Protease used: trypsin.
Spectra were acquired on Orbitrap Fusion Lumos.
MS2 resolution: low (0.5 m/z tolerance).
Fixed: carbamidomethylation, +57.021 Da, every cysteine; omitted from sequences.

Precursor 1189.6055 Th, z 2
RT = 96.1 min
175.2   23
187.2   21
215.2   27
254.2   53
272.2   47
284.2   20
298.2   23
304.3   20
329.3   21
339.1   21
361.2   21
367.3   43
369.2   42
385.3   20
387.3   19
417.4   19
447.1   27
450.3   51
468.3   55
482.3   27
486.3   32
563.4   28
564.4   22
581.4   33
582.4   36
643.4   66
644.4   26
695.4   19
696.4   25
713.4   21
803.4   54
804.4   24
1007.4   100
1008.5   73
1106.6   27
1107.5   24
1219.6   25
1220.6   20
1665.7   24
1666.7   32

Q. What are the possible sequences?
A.
* VATITLNPAYDLVGFCPEIER - 99%

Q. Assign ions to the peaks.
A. y1 (175.2), y2 (304.3), y3 (417.4), y5 (643.4), y6 (803.4), y8 (1007.4), y9 (1106.6), y10 (1219.6), y14 (1665.7), b3 (272.2), b4 (385.3), b5 (486.3), b7 (713.4), b3-H2O (254.2), b4-H2O (367.3), b5-H2O (468.3), b6-H2O (581.4), b7-H2O (695.4), b7-NH3 (696.4), y5 13C (644.4), y6 13C (804.4), y8 13C (1008.5), y9 13C (1107.5), y10 13C (1220.6)

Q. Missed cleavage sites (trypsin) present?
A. No missed sites.

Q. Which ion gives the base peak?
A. The peak at m/z 1007.4 comes from y8, that is, the last 8 residues (GFCPEIER), charge 1+.

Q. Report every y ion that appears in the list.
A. y1, y2, y3, y5, y6, y8, y9, y10 and y14.

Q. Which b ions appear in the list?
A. b3, b4, b5 and b7.